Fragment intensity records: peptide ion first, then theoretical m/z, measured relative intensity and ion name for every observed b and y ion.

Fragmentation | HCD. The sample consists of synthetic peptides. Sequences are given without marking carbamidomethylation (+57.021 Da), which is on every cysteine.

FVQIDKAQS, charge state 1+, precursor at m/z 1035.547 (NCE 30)
247.144|17% = b2
375.203|100% = b3
433.241|24% = y4
488.287|14% = b4
548.267|26% = y5
603.314|18% = b5
661.352|18% = y6
731.409|9% = b6
802.446|57% = b7
930.504|28% = b8

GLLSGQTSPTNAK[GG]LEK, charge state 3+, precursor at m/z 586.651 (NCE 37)
147.113|14% = y1
171.113|49% = b2
276.155|11% = y2
284.197|11% = b3
371.229|5% = b4
389.239|19% = y3
459.256|2% = y7^2
507.783|29% = y8^2
551.299|5% = y9^2
631.377|31% = y4
702.414|24% = y5
816.457|30% = y6
917.505|22% = y7
1014.558|100% = y8
1056.532|2% = b11
1101.590|34% = y9
1202.638|23% = y10

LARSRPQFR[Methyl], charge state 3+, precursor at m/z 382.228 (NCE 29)
185.128|10% = b2
189.135|32% = y1
281.161|37% = y4^2
292.685|53% = b5^2
336.203|33% = y2
341.230|4% = b3
359.211|10% = y5^2
402.727|51% = y6^2
405.241|16% = b7^2
464.262|30% = y3
478.775|10% = b8^2
516.297|4% = y8^2
561.314|100% = y4

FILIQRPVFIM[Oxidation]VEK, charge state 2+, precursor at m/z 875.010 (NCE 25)
147.113|72% = y1
261.160|62% = b2
276.155|72% = y2
374.244|36% = b3
375.224|85% = y3
522.259|81% = y4
614.384|57% = b10^2
635.343|47% = y5
687.902|90% = b11^2
688.392|100% = y11^2
744.934|52% = y12^2
771.488|52% = b6
782.412|45% = y6
967.609|38% = b8
978.533|60% = y8
1114.677|53% = b9
1134.634|50% = y9
1227.761|97% = b10
1374.797|53% = b11
1375.777|53% = y11
1488.861|47% = y12
1602.908|51% = b13